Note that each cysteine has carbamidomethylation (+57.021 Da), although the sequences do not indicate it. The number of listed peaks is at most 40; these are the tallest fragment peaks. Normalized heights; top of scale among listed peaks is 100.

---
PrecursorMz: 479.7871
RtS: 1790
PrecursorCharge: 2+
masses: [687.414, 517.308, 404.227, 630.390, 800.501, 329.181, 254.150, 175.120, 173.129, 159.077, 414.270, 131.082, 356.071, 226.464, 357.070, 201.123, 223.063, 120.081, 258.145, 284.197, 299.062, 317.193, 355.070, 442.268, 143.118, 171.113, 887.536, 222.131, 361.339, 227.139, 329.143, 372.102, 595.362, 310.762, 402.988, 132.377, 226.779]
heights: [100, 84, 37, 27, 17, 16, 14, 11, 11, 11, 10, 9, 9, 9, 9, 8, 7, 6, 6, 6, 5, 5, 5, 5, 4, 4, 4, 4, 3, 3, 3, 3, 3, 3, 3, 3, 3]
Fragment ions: 687.414 [y7]; 517.308 [y5]; 404.227 [y4]; 630.390 [y6]; 800.501 [y8]; 329.181 [b4]; 254.150 [b3-H2O]; 175.120 [y1]; 173.129 [internal-SL-CO]; 159.077 [b2]; 414.270 [a5]; 131.082 [a2]; 201.123 [internal-SL]; 258.145 [internal-SLG]; 284.197 [internal-LGI]; 317.193 [y3]; 442.268 [b5]; 143.118 [internal-LG-CO]; 171.113 [internal-LG]; 887.536 [y9]
Proposed peptide: ASLGIISAAR
Chance of being right: 99%
Modified residues: none
Theoretical neutral mass: 957.5607 Da
Bond coverage: 8 of 9
Measured neutral mass: 957.560 Da

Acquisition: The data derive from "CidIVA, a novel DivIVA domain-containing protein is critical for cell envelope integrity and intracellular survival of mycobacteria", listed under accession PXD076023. The sample: organism: Mycobacterium smegmatis; material: cell lysate immunoprecipitate; treatment: anti-FLAG pull-down; time: 12 h growth. Digest: trypsin. How were the spectra acquired? On orbitrap, using HCD.